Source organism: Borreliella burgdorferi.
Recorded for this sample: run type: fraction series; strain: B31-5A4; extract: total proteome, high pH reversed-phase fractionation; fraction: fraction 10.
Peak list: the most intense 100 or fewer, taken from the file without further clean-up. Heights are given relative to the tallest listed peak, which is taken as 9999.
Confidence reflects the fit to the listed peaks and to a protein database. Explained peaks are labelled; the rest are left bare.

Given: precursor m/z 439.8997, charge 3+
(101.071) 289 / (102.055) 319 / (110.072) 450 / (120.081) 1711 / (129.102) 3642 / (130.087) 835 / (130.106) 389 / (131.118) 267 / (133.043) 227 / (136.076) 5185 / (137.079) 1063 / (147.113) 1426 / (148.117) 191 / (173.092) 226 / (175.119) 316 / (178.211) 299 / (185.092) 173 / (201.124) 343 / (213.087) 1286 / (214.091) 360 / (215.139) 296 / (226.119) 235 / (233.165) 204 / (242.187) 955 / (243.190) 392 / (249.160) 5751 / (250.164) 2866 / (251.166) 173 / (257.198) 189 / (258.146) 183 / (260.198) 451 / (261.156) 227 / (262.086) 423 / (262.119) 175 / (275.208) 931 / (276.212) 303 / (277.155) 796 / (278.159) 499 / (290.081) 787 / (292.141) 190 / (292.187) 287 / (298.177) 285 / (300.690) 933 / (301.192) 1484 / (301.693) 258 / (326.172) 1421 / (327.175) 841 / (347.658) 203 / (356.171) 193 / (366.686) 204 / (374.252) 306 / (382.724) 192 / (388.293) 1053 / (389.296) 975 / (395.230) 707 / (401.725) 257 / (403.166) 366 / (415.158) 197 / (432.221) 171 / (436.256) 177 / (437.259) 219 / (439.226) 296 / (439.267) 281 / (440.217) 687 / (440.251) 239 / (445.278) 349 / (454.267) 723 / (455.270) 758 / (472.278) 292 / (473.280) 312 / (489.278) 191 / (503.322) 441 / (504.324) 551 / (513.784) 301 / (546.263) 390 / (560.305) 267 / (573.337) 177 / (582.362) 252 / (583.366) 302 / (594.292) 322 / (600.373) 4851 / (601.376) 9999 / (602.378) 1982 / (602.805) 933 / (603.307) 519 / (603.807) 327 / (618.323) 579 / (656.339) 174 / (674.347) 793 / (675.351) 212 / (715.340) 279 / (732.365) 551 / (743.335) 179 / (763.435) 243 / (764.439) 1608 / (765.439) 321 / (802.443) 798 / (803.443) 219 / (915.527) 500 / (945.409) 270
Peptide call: unassigned
Neutral mass: 1316.677 Da